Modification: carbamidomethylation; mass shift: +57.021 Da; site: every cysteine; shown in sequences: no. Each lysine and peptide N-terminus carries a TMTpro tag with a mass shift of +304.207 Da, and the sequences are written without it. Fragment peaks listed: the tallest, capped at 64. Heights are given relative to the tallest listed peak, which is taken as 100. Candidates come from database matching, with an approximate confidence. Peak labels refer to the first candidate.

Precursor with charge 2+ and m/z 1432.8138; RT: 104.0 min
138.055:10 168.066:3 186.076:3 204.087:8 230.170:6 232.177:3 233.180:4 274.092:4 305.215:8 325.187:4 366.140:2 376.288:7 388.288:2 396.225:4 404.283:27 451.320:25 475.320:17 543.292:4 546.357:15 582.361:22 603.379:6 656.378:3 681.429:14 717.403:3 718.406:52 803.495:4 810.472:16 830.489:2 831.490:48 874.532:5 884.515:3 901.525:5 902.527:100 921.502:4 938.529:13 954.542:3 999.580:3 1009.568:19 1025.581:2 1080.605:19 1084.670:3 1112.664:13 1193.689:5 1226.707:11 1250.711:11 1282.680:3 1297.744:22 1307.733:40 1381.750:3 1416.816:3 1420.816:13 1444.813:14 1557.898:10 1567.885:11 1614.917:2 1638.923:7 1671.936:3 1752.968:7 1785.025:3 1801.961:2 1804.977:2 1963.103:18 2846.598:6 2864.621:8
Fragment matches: whole tag = 305.215; int(PIN) = 325.187; a1 = 376.288; int(APIN) = 396.225; b1 = 404.283; y1 = 451.320; b2 = 475.320; int(PINAF) = 543.292; b3 = 546.357; y2 = 582.361; b4 = 603.379; int(PINAFI) = 656.378; y3 = 681.429; b5 = 718.406; a6 = 803.495; y4 = 810.472; b6 = 831.490; a7 = 874.532; b7-18 = 884.515; b7 = 902.527; y5-17 = 921.502; y5 = 938.529; b8 = 999.580; y6 = 1009.568; y7 = 1080.605; a9 = 1084.670; b9 = 1112.664; y8 = 1193.689; b10 = 1226.707; y9 = 1250.711; b11 = 1297.744; y10 = 1307.733; a12 = 1416.816; y11 = 1420.816; b12 = 1444.813; b13 = 1557.898; y12 = 1567.885; b14 = 1614.917; y13 = 1638.923; b15 = 1671.936; y14 = 1752.968; b16 = 1785.025; y16 = 1963.103; precursor = 2864.621
Putative peptide: VAAGDLAPINAFIGGLAAQEVMK
Est. probability: 99%
Chemical formula: C117[13C]14H216N28[15N]4O36S; Calculated monoisotopic mass: 2863.6127 Da; Precursor error: +0.1 ppm; Matched intensity: 89%; Cleavages seen: 22 of 22; Source protein: Ubiquitin-like modifier-activating enzyme 1 (Uba1, Q5U300); Residues: 389-411; Protein's organism: Rattus norvegicus; Neutral mass: 2863.613 Da; Cleavage: one end was not made by the enzyme; Residues whose order the peaks leave open: none

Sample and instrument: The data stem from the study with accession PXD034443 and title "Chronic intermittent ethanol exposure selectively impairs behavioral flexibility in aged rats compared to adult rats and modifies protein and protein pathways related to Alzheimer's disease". The sample analysed here came from Rattus norvegicus. The protease used was trypsin. Source instrument: Q Exactive HF.